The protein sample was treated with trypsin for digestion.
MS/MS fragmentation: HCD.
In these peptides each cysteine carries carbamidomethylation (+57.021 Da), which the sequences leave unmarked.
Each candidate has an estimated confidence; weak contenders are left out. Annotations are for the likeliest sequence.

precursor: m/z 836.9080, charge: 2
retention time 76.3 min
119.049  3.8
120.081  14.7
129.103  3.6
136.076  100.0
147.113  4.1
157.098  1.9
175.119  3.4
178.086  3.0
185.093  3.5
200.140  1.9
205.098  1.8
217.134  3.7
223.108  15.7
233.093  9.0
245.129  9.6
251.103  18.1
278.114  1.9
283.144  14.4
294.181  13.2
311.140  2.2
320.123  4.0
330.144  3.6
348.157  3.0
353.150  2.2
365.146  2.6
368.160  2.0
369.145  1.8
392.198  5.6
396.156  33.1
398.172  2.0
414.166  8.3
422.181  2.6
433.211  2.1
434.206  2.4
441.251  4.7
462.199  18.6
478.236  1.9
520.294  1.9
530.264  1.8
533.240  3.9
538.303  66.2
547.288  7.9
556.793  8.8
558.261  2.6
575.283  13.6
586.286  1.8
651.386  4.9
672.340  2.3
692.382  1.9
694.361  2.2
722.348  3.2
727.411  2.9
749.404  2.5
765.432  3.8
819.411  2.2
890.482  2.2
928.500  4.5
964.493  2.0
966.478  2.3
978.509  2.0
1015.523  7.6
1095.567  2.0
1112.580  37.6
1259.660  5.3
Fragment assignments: 147.113 y1 +K; 294.181 y2 +F; 441.251 y3 +F; 538.303 y4 +P; 651.386 y5 +I; 765.432 y6 +N; 928.500 y7 +Y; 1015.523 y8 +S; 1112.580 y9 +P; 556.793 y9(2+); 251.103 b2 +YS; 414.166 b3 +Y; 129.103 y1-H2O; 520.294 y4-H2O; 233.093 b2-H2O; 396.156 b3-H2O; 223.108 a2; 157.098 int PS-CO; 185.093 int PS; 217.134 int FP-CO; 245.129 int FP; 278.114 int YN; 283.144 int YF-CO; 311.140 int YF; 330.144 int PSY-H2O; 348.157 int PSY; 365.146 int SYN; 392.198 int PFF; 398.172 int SYF; 462.199 int PSYN; 575.283 int PSYNI; 672.340 int PSYNIP; 120.081 immonium F; 136.076 immonium Y
Possible sequences:
- YSYFPSYNIPFFK: 0.99
Modified residues: none
Formula: C86H109N15O20
Calculated monoisotopic mass: 1671.7973 Da
Mass error: +2.5 ppm
Intensity explained: 85%
Bond coverage: 11 of 12